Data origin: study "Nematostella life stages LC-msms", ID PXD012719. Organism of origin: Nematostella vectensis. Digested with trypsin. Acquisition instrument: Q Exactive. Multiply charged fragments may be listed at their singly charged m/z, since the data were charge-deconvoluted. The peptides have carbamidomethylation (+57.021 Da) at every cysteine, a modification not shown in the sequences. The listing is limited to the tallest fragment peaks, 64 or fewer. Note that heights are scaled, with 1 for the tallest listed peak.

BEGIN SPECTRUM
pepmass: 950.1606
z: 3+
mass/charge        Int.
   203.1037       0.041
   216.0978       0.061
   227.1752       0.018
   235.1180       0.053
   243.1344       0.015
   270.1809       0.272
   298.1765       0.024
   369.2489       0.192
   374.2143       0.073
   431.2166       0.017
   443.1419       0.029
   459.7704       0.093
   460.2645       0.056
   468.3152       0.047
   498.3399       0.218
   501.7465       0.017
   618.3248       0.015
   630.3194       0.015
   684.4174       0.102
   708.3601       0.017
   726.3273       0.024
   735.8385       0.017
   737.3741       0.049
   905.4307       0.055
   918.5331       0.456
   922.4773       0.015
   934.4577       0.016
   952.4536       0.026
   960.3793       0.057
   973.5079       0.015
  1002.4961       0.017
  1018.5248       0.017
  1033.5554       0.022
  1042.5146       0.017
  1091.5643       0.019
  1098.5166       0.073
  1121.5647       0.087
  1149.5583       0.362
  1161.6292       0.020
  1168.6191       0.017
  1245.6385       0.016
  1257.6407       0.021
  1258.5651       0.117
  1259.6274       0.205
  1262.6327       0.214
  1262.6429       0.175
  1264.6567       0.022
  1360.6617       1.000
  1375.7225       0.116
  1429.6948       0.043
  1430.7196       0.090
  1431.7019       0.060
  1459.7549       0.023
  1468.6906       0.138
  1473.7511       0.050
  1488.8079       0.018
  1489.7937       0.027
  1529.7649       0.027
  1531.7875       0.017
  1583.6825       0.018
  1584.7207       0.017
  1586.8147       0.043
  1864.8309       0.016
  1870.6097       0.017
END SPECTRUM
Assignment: TNLGFKEDPFILLPDDDPHWPIIR
Chance of being right: 90%
Modifications: none
Calculated monoisotopic mass: 2847.4596 Da
Precursor mass error: +0.1 ppm
Explained intensity: 58%
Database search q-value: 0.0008
Protein match: tRNA (cytosine(34)-C(5))-methyltransferase (NEMVEDRAFT_v1g20689, A7SAM8)
Location: 471-494
Order not shown by the fragments: T1-N2, L3-D8, P14-D16, P18-H19, P21-R24
Labelled peaks: 216.0978 = b2, 227.1752 = int IL, 235.1180 = int PH, 443.1419 = int PDDD, 459.7704 = y7++, 498.3399 = y4, 501.7465 = b9++, 684.4174 = y5, 737.3741 = y12++, 905.4307 = b8, 918.5331 = y7, 1002.4961 = b9, 1033.5554 = y8, 1121.5647 = a10, 1149.5583 = b10, 1262.6429 = b11, 1360.6617 = y11, 1375.7225 = b12, 1473.7511 = y12, 1488.8079 = b13, 1586.8147 = y13